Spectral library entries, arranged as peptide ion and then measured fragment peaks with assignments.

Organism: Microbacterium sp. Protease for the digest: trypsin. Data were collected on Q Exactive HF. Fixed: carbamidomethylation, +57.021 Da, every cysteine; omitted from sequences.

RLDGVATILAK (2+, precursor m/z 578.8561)
84.081	208	immonium K-NH3
86.097	999	immonium L/I
101.108	19	immonium K
110.072	18	?
129.102	399	y1-H2O
130.086	235	y1-NH3
131.082	14	?
136.076	79	?
147.113	508	y1
157.109	18	?
157.134	12	LA-CO internal
159.077	12	?
169.098	15	?
175.119	37	?
185.129	12	LA internal
200.139	89	y2-H2O
201.123	14	y2-NH3
214.080	16	?
218.150	462	y2
268.165	17	?
331.233	157	y3
385.219	148	b3
460.249	13	?
541.313	32	b5
595.311	14	?
612.349	53	b6
669.369	32	?
695.384	176	b7-H2O
713.395	324	b7
772.489	36	y8
782.451	15	?
798.486	115	a8
808.469	37	b8-H2O
826.478	488	b8
911.568	135	a9
939.563	273	b9
982.608	71	a10
1010.599	176	b10
1027.636	13	?
1028.601	39	?
Posterior probability: 99%

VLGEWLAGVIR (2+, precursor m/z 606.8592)
86.097	999	immonium L/I
110.072	105	?
120.081	98	?
159.092	108	immonium W
175.119	151	y1
185.165	534	a2
213.159	235	b2
302.486	171	?
444.289	89	y4
515.332	159	y5
547.589	88	?
814.492	128	y7
929.558	95	?
1000.559	493	y9
Posterior probability: 99%

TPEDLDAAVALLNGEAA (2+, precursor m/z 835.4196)
157.134	92	?
161.092	489	y2
171.113	110	a2
172.072	577	NG internal
175.119	83	?
187.072	347	DA internal
187.144	80	?
201.088	85	EA internal
227.103	110	PE internal
228.134	338	LN internal
258.108	306	DAA internal
274.188	294	?
283.103	80	NGE-H2O internal
284.088	127	?
285.155	218	LNG internal
301.114	717	NGE internal
342.129	294	PED internal
351.165	79	?
355.123	102	?
369.176	127	?
372.152	232	NGEA internal
397.173	206	?
443.181	124	b4
455.212	100	PEDL internal
556.270	132	b5
570.241	447	PEDLD internal
581.294	98	?
671.286	102	b6
712.322	129	?
795.356	241	b8-H2O
811.383	83	?
813.364	625	b8
882.428	105	?
894.421	104	b9-H2O
912.424	523	b9
926.461	82	?
965.468	254	b10-H2O
983.464	999	b10
1078.544	134	b11-H2O
1096.553	287	b11
Posterior probability: 99%